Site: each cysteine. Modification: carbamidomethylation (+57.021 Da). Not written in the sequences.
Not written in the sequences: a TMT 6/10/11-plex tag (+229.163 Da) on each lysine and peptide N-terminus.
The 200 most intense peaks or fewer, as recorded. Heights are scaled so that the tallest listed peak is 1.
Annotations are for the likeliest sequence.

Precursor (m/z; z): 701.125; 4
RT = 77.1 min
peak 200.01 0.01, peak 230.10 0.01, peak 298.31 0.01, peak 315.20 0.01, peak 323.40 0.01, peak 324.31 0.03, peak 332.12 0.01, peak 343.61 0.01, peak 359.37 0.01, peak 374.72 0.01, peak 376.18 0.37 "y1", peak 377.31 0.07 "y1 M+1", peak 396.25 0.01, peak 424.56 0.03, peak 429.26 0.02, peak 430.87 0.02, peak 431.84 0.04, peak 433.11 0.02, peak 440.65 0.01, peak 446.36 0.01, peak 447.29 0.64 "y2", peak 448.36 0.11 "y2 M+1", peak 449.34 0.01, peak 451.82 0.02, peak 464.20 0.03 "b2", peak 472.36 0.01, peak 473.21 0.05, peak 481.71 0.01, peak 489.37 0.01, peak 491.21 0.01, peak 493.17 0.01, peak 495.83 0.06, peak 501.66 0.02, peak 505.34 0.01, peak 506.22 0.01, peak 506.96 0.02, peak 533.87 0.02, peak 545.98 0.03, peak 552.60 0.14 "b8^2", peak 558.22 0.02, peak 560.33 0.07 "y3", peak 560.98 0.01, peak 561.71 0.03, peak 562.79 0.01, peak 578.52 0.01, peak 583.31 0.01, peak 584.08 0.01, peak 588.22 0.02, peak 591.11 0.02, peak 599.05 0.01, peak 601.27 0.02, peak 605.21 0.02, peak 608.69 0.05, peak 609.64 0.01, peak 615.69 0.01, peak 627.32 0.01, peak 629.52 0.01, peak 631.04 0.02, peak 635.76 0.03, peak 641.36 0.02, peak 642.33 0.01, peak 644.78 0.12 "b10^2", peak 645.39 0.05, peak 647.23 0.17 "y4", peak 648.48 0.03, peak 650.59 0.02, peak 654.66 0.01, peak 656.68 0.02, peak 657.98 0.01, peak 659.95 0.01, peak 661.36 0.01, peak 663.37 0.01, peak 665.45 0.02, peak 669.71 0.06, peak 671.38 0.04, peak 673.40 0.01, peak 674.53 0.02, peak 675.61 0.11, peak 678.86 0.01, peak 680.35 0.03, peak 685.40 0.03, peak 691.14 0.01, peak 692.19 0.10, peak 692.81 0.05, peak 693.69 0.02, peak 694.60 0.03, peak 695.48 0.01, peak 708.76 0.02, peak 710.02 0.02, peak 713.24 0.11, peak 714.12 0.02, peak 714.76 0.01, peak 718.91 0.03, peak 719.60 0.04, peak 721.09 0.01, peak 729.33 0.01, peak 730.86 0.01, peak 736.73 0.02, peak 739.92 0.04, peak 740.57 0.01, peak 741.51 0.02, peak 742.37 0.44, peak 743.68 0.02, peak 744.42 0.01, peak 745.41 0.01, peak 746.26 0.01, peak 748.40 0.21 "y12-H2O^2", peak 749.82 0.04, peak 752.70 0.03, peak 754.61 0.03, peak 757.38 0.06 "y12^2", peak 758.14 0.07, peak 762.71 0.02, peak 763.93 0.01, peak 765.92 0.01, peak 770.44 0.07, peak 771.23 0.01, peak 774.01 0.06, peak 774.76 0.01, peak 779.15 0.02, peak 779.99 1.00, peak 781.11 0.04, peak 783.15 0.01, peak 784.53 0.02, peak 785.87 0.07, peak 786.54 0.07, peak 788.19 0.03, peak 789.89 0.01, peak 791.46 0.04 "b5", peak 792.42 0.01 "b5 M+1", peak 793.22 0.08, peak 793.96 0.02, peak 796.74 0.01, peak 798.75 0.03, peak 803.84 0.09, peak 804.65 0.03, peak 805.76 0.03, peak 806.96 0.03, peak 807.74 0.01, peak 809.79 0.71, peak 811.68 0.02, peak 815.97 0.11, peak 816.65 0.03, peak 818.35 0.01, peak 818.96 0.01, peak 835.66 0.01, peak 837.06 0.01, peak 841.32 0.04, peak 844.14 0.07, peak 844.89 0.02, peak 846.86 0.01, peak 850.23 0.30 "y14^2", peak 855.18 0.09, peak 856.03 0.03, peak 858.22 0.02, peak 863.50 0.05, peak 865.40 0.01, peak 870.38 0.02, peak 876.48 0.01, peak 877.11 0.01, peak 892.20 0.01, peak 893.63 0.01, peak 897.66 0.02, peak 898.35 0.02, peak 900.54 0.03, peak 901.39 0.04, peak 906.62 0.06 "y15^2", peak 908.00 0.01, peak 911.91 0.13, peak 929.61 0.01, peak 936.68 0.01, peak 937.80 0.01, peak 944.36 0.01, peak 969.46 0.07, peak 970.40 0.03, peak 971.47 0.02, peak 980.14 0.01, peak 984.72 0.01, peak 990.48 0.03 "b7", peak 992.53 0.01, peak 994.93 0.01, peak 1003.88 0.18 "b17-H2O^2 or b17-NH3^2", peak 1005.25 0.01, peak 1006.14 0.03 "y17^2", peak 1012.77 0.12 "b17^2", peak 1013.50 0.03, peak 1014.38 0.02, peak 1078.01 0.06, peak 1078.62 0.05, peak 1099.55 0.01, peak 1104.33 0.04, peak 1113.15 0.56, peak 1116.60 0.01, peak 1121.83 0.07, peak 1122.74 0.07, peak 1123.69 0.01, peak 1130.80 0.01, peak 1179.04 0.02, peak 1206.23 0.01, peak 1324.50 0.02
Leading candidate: YAPTEAQLNAVDALIDSMSLAK with a sodium ion in place of a proton (+21.982 Da); the site is not settled
Match probability: 90%
Close rivals: none
Source protein: X-ray repair cross-complementing protein 5 (XRCC5, P13010); Location: 444-465

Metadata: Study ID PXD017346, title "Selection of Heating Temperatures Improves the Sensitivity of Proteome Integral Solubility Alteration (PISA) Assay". The sample is from Homo sapiens. Digestion enzyme: trypsin. The measurements used Orbitrap Fusion as the mass spectrometer and CID for fragmentation. MS2 resolution: low (0.5 m/z tolerance).